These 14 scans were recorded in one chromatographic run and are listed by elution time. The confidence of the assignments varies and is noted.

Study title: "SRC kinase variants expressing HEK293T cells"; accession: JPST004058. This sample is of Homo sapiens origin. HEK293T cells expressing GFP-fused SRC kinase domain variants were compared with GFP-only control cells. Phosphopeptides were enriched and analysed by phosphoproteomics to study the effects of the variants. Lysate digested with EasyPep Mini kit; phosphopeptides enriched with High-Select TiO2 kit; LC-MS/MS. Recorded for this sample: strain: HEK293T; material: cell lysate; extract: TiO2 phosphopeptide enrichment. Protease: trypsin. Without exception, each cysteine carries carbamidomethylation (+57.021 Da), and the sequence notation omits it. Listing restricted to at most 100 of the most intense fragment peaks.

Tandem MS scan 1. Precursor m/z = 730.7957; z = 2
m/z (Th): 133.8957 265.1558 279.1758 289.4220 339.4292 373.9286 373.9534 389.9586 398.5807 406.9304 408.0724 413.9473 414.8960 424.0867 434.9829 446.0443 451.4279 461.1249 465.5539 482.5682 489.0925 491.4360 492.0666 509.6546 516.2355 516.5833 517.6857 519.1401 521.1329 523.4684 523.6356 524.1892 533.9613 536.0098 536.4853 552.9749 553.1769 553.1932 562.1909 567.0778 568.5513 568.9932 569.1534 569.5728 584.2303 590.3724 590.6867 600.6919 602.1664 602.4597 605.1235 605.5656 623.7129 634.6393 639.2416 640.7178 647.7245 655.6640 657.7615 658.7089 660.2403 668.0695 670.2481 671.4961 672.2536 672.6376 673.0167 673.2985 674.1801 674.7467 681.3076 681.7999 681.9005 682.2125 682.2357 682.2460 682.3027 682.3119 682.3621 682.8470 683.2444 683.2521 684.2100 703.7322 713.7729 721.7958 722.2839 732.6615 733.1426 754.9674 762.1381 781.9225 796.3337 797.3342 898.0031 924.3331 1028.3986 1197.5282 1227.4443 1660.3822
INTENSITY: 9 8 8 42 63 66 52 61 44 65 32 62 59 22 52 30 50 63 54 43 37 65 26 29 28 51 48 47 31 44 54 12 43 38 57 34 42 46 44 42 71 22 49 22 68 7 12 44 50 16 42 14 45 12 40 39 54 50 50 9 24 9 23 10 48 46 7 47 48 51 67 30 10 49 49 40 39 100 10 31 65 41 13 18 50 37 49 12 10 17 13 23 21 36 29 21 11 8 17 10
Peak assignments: 681.3076 b6, 924.3331 b7, 1227.4443 b10, 681.7999 precursor-H3PO4^2+, 721.7958 precursor-H2O^2+, 722.2839 precursor-NH3^2+
Match: HRNSADY(+79.97)SSESK (prob. 80%) / HRNSADYS(+79.97)SESK (prob. 5%)
The peaks do not settle the modification site.
Protein match: Transducin-like enhancer protein 4 (TLE4, Q04727); Measured neutral mass: 1459.577 Da

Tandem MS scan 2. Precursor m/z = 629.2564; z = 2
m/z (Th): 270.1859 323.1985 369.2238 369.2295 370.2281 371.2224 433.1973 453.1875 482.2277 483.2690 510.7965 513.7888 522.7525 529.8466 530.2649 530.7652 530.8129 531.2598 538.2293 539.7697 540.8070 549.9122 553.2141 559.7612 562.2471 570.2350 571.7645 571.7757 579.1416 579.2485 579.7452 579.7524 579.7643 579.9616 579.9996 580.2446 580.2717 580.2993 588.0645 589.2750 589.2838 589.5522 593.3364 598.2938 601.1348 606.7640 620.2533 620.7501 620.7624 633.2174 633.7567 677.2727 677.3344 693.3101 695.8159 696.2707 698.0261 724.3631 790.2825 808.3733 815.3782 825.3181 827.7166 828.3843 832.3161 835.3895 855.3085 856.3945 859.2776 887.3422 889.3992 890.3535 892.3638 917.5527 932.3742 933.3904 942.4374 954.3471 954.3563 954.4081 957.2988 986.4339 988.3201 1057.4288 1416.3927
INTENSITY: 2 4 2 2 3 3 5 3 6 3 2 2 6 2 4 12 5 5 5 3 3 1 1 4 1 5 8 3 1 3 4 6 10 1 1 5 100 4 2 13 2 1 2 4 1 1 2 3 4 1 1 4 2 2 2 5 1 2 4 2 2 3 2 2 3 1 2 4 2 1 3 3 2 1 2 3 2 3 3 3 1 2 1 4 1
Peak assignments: 562.2471 y4, 677.2727 y5, 988.3201 y8, 696.2707 b6, 825.3181 b7, 954.3563 b8, 890.3535 y8-H3PO4, 483.2690 b5-H3PO4, 598.2938 b6-H3PO4, 580.2717 precursor-H3PO4^2+, 620.2533 precursor-H2O^2+, 620.7501 precursor-NH3^2+
Match: LRSGS(+79.97)DEEER (prob. 55%) / LRS(+79.97)GSDEEER (prob. 35%)
The peaks do not settle the modification site.
Protein match: Lateral signaling target protein 2 homolog (ZFYVE28, Q9HCC9); Measured neutral mass: 1256.498 Da

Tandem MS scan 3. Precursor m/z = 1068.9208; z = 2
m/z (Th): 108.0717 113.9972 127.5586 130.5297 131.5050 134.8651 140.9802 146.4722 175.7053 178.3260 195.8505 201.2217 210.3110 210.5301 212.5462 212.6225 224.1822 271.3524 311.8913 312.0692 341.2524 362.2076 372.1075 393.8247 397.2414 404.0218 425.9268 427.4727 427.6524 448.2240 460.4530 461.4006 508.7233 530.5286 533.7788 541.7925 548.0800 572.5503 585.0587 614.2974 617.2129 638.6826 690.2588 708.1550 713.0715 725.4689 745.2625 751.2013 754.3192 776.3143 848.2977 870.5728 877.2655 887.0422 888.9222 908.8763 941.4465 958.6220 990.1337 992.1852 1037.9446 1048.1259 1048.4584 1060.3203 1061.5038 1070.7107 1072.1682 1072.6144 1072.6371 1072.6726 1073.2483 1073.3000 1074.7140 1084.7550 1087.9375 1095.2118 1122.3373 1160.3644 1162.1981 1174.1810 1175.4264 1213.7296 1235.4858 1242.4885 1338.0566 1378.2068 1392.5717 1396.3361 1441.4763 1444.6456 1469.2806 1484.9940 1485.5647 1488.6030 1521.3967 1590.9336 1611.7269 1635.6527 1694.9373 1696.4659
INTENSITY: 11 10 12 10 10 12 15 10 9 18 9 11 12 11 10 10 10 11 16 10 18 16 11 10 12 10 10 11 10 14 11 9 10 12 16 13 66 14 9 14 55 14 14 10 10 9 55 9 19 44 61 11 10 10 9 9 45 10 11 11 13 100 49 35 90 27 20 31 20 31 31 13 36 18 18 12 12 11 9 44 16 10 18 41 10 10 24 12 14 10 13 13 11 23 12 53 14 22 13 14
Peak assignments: 1392.5717 y11, 1635.6527 y13, 617.2129 b5, 745.2625 b6
Match: NEEEDQKEDEEDQNEEK (prob. 60%)
Measured neutral mass: 2135.827 Da

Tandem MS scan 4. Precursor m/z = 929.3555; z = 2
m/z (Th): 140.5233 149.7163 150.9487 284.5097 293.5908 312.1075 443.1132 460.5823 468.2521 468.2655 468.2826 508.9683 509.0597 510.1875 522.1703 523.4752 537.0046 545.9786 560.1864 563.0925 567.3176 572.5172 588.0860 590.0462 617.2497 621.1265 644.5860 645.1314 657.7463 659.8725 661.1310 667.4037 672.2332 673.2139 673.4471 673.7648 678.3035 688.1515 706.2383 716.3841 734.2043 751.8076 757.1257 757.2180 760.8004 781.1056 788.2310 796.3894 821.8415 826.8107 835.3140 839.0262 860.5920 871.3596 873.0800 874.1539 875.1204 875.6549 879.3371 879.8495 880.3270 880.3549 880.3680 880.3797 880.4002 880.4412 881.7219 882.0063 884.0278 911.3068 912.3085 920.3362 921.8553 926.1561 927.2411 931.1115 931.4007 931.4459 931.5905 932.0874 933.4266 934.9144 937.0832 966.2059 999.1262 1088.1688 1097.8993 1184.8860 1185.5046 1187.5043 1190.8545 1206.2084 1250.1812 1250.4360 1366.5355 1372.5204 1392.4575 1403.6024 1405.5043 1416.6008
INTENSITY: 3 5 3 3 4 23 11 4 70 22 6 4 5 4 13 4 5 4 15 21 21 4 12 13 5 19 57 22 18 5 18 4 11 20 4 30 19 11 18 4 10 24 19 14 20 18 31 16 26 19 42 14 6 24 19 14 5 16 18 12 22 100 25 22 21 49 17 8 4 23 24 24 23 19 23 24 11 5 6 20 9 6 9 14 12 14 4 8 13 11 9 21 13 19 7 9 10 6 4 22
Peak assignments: 468.2521 y4, 567.3176 y5, 796.3894 y7, 1185.5046 y10, 751.8076 y13^2+, 443.1132 b4, 673.2139 b6, 788.2310 b7, 880.3680 precursor-H3PO4^2+, 920.3362 precursor-H2O^2+
Match: S(+79.97)TSSETDCNDNVPSHK (prob. 70%) / STS(+79.97)SETDCNDNVPSHK (prob. 10%)
The peaks do not settle the modification site.
Measured neutral mass: 1856.696 Da

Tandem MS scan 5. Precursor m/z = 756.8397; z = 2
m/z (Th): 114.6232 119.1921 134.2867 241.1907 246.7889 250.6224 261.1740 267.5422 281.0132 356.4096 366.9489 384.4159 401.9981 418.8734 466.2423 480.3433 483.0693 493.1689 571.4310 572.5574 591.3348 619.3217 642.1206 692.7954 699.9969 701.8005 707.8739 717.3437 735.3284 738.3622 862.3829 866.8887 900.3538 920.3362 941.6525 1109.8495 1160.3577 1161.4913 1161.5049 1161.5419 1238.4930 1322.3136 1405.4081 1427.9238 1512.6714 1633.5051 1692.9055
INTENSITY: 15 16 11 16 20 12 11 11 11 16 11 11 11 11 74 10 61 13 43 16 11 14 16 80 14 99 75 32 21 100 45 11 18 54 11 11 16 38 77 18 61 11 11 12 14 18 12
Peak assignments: 1161.4913 y9, 466.2423 b4, 1238.4930 b10, 735.3284 b7-H2O, 1512.6714 precursor
Match: ITHNGETLY(+79.97)EQK (prob. 90%)
Monoisotopic mass: 1511.6657 Da; Error: -0.6 ppm; Protein match: Zinc finger protein 121 (ZNF121, P58317); Measured neutral mass: 1511.665 Da; Stretches of unproven order: I1-H3, G5-E10, Q11-K12

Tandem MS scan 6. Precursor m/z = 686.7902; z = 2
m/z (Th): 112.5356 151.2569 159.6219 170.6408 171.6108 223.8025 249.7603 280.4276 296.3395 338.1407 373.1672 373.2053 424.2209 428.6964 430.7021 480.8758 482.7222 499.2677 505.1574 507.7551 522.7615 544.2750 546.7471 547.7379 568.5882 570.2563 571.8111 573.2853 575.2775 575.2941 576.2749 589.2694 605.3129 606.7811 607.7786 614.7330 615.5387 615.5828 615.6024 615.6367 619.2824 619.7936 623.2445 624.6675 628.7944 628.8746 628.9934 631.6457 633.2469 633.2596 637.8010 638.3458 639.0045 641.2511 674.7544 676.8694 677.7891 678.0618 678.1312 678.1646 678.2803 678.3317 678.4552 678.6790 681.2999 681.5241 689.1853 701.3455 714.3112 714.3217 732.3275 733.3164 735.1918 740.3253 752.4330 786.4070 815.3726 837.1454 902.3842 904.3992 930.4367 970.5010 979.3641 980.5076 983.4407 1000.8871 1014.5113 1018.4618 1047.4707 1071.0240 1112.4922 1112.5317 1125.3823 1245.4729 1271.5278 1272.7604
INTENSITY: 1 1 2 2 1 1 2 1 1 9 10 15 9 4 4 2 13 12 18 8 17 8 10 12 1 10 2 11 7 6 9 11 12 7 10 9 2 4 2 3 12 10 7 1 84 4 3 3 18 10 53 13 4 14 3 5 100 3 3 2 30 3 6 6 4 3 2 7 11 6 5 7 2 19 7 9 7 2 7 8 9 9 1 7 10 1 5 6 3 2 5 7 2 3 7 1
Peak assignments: 373.2053 y3, 641.2511 y5, 740.3253 y6, 983.4407 y8, 1112.4922 y9, 505.1574 b4, 633.2596 b5, 732.3275 b6, 623.2445 y5-H2O, 1014.5113 y9-H3PO4, 507.7551 y9-H3PO4^2+, 547.7379 y9-H2O^2+, 573.2853 y10-H3PO4^2+, 714.3112 b6-H2O, 815.3726 b7-H2O, 902.3842 b8-H3PO4, 637.8010 precursor-H3PO4^2+, 677.7891 precursor-H2O^2+, 678.2803 precursor-NH3^2+
Match: EMEDKVTS(+79.97)PEK (prob. 85%) / EMEDKVT(+79.97)SPEK (prob. 10%)
The peaks do not settle the modification site.
Monoisotopic mass: 1371.5629 Da; Error: +2.1 ppm; Protein match: cAMP-regulated phosphoprotein 19 (ARPP19, P56211); Measured neutral mass: 1371.566 Da; Stretches of unproven order: E1-M2, T7-S8, P9-K11

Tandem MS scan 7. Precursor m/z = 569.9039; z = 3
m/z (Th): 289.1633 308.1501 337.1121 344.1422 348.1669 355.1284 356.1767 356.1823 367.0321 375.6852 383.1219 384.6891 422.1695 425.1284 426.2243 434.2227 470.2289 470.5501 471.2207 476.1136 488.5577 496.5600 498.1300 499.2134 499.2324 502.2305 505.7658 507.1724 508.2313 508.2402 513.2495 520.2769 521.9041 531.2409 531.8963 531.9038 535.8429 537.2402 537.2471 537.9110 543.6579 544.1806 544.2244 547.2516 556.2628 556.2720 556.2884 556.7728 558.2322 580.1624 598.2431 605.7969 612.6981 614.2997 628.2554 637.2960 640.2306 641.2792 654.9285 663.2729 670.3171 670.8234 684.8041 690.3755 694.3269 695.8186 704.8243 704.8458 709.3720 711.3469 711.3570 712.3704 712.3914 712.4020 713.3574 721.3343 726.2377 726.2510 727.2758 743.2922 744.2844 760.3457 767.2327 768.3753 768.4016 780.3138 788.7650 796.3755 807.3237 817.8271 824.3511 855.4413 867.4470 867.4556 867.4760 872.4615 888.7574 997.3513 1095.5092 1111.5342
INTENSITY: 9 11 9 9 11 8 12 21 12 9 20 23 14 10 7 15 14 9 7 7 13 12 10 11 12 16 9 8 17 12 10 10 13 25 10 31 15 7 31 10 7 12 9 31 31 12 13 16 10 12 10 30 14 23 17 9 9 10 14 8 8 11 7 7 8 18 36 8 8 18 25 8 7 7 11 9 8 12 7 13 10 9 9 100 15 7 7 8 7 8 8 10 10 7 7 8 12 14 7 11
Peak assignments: 289.1633 y2, 426.2243 y3, 513.2495 y4, 614.2997 y5, 711.3570 y6, 356.1823 y6^2+, 768.3753 y7, 384.6891 y7^2+, 867.4470 y8, 434.2227 y8^2+, 1111.5342 y10, 556.2628 y10^2+, 605.7969 y11^2+, 670.3171 y12^2+, 498.1300 b4, 726.2377 b6, 997.3513 b9, 694.3269 y6-NH3, 375.6852 y7-H2O^2+, 547.2516 y10-H2O^2+, 704.8243 y13-H3PO4^2+, 499.2134 b5-H3PO4, 580.1624 b5-NH3, 628.2554 b6-H3PO4, 743.2922 b7-H3PO4, 537.2471 precursor-H3PO4^3+, 670.8234 y12^2+ iso1
Match: SNS(+79.97)EVEDVGPTSHNR (prob. 60%) / S(+79.97)NSEVEDVGPTSHNR (prob. 35%)
The peaks do not settle the modification site.
Protein match: Probable ATP-dependent RNA helicase DDX10 (DDX10, Q13206); Measured neutral mass: 1706.690 Da

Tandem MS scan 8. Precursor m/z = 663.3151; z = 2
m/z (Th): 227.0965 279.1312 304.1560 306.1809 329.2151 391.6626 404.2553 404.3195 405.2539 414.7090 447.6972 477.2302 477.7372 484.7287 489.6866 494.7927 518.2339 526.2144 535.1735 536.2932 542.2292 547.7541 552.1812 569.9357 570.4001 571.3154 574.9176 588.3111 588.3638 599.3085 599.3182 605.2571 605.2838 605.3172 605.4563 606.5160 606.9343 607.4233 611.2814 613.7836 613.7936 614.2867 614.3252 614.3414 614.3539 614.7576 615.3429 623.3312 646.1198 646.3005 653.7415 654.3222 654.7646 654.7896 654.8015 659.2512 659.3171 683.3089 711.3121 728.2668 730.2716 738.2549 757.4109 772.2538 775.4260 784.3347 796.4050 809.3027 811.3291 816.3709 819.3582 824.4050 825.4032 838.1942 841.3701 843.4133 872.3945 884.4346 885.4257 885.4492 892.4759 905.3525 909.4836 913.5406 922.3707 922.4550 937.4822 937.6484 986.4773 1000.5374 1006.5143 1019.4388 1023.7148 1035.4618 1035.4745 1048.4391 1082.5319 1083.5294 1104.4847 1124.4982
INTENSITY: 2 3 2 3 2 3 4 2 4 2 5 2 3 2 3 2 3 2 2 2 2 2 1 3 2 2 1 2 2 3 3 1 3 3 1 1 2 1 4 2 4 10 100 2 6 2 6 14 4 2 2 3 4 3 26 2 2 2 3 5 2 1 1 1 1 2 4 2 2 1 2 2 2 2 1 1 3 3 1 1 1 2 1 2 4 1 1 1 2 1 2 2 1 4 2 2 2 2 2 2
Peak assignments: 404.2553 y4, 588.3638 y6, 738.2549 b6, 809.3027 b7, 922.3707 b8, 1035.4618 b9, 518.2339 b9^2+, 757.4109 y8-NH3, 535.1735 b4-NH3, 711.3121 b7-H3PO4, 824.4050 b8-H3PO4, 905.3525 b8-NH3, 937.4822 b9-H3PO4, 1104.4847 b10-H2O, 614.3252 precursor-H3PO4^2+, 654.8015 precursor-NH3^2+
Match: NNS(+79.97)RGEAIISGK (prob. 90%)
Monoisotopic mass: 1324.6136 Da; Error: +1.5 ppm; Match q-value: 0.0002; Protein match: Protein TASOR (TASOR, Q9UK61); Measured neutral mass: 1324.616 Da; Stretches of unproven order: N1-E6, S10-K12

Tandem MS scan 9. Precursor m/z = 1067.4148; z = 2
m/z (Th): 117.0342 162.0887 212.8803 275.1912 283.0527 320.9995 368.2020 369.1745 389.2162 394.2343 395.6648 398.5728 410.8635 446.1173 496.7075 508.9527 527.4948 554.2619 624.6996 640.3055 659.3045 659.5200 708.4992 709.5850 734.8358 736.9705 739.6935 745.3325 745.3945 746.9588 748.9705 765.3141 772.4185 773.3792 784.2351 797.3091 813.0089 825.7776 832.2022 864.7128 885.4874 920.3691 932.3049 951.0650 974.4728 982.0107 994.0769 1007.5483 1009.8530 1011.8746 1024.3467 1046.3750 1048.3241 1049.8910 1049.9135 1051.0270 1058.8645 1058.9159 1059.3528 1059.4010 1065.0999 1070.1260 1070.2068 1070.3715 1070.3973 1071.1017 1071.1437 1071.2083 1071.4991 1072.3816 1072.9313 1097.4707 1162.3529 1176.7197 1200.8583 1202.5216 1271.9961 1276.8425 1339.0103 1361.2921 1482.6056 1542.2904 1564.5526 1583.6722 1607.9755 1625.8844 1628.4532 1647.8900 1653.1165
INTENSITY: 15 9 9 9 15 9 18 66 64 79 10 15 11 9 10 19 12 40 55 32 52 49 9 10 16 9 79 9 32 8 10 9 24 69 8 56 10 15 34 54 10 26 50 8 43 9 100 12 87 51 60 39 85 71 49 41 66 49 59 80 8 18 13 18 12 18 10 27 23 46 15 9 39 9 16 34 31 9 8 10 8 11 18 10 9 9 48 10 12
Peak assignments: 389.2162 y4, 932.3049 y7, 624.6996 y10^2+, 659.3045 b8, 1202.5216 b13, 554.2619 b7-H2O, 1058.9159 precursor-NH3^2+
Match: IGGDAGTSLNSNDY(+79.97)GY(+79.97)GGQK (prob. 55%)
Measured neutral mass: 2132.815 Da

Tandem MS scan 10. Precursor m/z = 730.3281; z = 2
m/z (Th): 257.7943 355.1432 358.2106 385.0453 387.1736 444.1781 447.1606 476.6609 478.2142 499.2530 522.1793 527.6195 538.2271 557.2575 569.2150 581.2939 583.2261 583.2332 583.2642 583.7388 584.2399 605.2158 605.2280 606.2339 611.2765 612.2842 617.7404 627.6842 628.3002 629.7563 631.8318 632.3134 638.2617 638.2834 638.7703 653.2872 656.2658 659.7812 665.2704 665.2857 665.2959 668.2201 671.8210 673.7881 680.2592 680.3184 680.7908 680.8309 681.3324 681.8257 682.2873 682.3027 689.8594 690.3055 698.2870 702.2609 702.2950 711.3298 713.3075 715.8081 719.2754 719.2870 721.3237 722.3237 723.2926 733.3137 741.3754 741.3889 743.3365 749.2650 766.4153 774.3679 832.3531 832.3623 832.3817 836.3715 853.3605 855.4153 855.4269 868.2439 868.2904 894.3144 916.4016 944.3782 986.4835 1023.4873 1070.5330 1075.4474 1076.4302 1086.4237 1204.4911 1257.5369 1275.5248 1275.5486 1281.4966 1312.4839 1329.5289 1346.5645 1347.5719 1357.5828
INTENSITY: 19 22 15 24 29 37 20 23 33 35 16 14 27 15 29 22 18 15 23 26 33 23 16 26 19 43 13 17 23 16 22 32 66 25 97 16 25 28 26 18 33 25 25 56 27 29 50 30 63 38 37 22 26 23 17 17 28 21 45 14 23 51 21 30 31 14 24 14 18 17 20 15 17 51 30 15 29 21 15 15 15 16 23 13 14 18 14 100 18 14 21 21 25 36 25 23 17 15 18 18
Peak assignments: 605.2280 y4, 719.2754 y5, 832.3623 y6, 1075.4474 y8, 538.2271 y8^2+, 1204.4911 y9, 1275.5248 y10, 638.2617 y10^2+, 1346.5645 y11, 673.7881 y11^2+, 499.2530 b5, 628.3002 b6, 741.3754 b7, 855.4153 b8, 702.2609 y5-NH3, 944.3782 y7-NH3, 629.7563 y10-NH3^2+, 1329.5289 y11-NH3, 665.2704 y11-NH3^2+, 611.2765 b6-NH3, 681.3324 precursor-H3PO4^2+, 721.3237 precursor-H2O^2+, 1347.5719 y11 iso1
Match: IAAENELNQSY(+79.97)K (prob. 98%)
Monoisotopic mass: 1458.6392 Da; Error: +1.7 ppm; Protein match: Importin-8 (IPO8, O15397); Measured neutral mass: 1458.642 Da; Stretches of unproven order: Q9-K12

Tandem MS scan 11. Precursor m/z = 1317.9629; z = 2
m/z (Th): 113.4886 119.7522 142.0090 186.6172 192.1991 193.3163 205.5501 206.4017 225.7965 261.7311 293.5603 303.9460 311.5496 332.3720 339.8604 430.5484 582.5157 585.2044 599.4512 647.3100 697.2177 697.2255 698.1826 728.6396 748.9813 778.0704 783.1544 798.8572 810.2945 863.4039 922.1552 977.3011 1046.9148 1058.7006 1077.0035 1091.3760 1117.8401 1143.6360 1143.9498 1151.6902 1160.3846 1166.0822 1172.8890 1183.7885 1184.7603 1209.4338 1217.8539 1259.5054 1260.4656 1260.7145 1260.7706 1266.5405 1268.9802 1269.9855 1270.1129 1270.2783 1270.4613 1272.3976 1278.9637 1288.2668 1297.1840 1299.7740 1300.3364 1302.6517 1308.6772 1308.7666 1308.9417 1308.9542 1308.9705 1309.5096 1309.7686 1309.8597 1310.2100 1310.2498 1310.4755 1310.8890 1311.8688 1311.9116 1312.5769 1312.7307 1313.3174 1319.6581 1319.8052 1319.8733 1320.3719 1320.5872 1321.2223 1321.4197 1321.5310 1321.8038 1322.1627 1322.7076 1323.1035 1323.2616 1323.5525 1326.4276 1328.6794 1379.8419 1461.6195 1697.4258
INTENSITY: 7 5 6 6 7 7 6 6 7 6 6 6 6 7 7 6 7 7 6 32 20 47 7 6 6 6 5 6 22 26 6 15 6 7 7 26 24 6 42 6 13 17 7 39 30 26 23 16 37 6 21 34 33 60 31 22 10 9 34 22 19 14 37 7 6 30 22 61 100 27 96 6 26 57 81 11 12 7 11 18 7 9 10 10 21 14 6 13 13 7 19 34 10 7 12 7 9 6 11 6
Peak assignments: 863.4039 y8, 697.2177 b5, 810.2945 b6, 977.3011 b7, 1309.5096 y12-H2O, 1310.4755 y12-NH3, 1268.9802 precursor-H3PO4^2+, 1308.9542 precursor-H2O^2+
Match: ERDS(+79.97)ELS(+79.97)DTDSGCCLGQSESDK (prob. 30%) / ERDS(+79.97)ELSDTDS(+79.97)GCCLGQSESDK (prob. 20%)
The peaks do not settle the modification site.
Measured neutral mass: 2633.911 Da

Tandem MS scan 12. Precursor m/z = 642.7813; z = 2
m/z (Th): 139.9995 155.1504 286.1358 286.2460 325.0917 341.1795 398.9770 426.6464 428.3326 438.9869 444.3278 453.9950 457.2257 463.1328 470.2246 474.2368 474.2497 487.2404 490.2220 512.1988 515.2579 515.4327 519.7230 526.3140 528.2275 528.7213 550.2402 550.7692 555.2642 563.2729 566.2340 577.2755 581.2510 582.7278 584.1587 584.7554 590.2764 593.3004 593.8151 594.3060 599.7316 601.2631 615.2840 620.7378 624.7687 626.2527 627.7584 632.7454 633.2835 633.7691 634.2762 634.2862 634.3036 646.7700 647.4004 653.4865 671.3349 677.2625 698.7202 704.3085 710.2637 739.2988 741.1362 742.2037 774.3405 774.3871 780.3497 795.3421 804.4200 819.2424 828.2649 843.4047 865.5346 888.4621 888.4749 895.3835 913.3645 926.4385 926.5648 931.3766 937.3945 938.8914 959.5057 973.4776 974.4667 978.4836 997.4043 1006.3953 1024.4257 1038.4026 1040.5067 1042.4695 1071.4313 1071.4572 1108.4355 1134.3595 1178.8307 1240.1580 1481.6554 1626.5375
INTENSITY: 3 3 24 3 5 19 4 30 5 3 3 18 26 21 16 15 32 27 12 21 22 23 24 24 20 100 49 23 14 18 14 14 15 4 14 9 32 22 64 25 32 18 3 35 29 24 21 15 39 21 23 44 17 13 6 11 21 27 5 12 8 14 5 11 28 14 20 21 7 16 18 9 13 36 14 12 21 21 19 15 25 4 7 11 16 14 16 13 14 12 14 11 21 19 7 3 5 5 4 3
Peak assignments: 581.2510 y4, 997.4043 y9, 590.2764 b5, 704.3085 b7, 633.7691 precursor-H2O^2+, 634.2762 precursor-NH3^2+
Match: RMNSTGGQT(+79.97)PR (prob. 80%)
Measured neutral mass: 1283.548 Da

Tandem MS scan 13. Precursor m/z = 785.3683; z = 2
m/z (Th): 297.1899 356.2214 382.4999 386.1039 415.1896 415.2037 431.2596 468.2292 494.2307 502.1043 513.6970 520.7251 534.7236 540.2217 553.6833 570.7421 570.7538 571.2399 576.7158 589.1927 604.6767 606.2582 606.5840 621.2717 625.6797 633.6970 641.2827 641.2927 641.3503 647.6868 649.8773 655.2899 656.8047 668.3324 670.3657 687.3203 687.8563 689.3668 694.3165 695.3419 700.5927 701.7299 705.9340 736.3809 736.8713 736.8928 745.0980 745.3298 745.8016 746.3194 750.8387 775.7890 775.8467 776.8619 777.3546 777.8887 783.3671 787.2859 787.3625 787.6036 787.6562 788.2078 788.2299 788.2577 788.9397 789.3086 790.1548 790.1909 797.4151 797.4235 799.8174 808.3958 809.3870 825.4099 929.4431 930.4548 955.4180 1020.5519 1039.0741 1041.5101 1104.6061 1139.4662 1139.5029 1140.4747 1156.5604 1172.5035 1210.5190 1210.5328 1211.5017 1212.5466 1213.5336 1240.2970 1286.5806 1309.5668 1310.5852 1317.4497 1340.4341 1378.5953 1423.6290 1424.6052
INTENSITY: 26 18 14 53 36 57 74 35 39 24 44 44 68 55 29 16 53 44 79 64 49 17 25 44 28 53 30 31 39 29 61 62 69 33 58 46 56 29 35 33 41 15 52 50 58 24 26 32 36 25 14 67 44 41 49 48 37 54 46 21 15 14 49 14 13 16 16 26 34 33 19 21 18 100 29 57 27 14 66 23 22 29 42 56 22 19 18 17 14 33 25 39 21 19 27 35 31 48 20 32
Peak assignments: 431.2596 y4, 745.3298 y6, 929.4431 y8, 415.1896 b3, 641.2927 b5, 825.4099 b7, 534.7236 b8^2+, 1139.4662 b9, 1210.5190 b10, 1309.5668 b11, 655.2899 b11^2+, 1423.6290 b12, 494.2307 b4-H2O, 694.3165 b6-H2O, 808.3958 b7-NH3, 797.4151 a7, 736.3809 precursor-H3PO4^2+, 776.8619 precursor-NH3^2+
Match: REEPEALY(+79.97)AAVNK (prob. 99%)
Monoisotopic mass: 1568.7236 Da; Error: -1.0 ppm; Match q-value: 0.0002; Protein match: Intersectin-2 (ITSN2, Q9NZM3); Measured neutral mass: 1568.722 Da; Stretches of unproven order: R1-E3, P4-E5, A6-L7

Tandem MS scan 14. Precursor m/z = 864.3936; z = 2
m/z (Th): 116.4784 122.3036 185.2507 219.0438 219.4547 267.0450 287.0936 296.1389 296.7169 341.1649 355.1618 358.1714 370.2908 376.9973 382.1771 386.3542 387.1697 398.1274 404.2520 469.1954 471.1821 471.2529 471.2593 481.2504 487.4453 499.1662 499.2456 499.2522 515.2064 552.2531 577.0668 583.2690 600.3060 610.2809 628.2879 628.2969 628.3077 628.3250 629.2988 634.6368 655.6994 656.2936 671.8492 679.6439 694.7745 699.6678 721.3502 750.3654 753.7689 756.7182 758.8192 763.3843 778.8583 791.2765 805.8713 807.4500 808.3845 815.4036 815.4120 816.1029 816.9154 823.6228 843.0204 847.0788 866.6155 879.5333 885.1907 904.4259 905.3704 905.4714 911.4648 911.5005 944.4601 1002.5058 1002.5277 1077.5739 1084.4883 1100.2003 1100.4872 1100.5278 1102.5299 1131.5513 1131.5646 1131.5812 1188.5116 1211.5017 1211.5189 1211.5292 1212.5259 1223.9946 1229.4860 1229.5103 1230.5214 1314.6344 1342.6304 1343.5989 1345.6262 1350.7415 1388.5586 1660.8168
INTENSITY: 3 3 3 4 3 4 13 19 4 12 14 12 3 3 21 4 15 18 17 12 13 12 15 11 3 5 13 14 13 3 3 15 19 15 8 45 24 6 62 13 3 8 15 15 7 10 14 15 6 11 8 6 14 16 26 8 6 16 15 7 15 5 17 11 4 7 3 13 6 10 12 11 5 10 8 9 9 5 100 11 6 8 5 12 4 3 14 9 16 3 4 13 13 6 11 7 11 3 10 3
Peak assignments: 1100.4872 y10, 1229.5103 y11, 1342.6304 y12, 721.3502 y13^2+, 778.8583 y14^2+, 287.0936 b4, 499.2522 b6, 628.2969 b7, 911.4648 b10, 398.1274 y3-NH3, 905.4714 y9-H3PO4, 1002.5058 y10-H3PO4, 1131.5513 y11-H3PO4, 1211.5189 y11-H2O, 1212.5259 y11-NH3, 610.2809 b7-H2O, 471.2593 a6, 815.4036 precursor-H3PO4^2+, 1230.5214 y11 iso1
Match: GGGDVLEPVSSDSLST(+79.97)K (prob. 35%) / GGGDVLEPVSSDSLS(+79.97)TK (prob. 25%) / GGGDVLEPVSS(+79.97)DSLSTK (prob. 10%) / GGGDVLEPVSSDS(+79.97)LSTK (prob. 10%)
The peaks do not settle the modification site.
Measured neutral mass: 1726.773 Da